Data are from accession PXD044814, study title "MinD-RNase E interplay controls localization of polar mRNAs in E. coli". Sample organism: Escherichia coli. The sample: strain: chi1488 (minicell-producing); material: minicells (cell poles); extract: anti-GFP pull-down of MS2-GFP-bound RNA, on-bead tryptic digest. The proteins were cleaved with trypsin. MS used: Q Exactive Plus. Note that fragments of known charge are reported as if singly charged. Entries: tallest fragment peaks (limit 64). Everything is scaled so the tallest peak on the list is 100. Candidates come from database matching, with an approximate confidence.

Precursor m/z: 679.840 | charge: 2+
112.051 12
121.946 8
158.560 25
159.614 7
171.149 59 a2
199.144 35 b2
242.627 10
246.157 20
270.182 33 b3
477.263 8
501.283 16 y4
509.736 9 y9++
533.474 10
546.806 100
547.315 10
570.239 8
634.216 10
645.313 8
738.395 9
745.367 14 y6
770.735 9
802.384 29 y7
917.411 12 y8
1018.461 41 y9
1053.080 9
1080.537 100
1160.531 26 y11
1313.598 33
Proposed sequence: VVAATDGPM(ox)PQTR
Confidence in the match: almost certain
Chemical formula: C56H95N17O20S
Backbone bonds with an ion: 7 of 12
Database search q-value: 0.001
Observed mass: 1357.665 Da
Termini: one end was not made by the enzyme
Stretches of unproven order: P8-M9, P10-R13